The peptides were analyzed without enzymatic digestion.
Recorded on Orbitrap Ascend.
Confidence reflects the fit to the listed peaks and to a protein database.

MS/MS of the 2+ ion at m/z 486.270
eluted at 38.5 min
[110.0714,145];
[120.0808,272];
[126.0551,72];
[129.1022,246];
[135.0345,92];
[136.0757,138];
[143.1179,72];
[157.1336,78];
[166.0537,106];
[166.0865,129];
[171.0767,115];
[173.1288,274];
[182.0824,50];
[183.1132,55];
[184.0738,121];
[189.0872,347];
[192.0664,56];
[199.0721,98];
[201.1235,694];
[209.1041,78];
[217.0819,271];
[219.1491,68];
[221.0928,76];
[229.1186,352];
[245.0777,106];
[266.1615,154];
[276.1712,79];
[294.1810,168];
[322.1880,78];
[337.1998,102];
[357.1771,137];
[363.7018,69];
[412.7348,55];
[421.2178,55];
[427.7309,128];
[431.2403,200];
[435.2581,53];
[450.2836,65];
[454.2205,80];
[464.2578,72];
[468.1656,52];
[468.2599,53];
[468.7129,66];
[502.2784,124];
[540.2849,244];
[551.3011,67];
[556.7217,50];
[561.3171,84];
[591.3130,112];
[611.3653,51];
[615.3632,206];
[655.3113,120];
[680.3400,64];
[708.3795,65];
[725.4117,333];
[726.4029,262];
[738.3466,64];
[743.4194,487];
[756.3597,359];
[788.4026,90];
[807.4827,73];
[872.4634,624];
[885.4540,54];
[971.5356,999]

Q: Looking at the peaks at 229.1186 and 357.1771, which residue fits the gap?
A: Gap: 128.0585 | Match: glutamine (Q) | Residue mass: 128.0586

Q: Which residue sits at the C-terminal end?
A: Phenylalanine (F)

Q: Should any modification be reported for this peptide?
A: No, none to report.

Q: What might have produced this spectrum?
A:
1. VEQLAHKF, high

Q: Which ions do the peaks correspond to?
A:
mz,ion
110.07,Imm-H
120.08,Imm-F
166.09,y1+
201.12,a2+
229.12,b2+
276.17,y2-H2O+
294.18,y2+
322.19,int LAH
337.20,int AHK
357.18,b3+
363.70,y6-NH3++
427.73,y7-H2O++
431.24,y3+
450.28,int LAHK
502.28,y4+
615.36,y5+
743.42,y6+
872.46,y7+
971.54,precursor+

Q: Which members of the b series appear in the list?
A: b2 and b3.

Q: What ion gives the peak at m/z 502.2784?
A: The ion at m/z 502.2784 is y4+, corresponding to the last 4 residues (AHKF), charge 1+.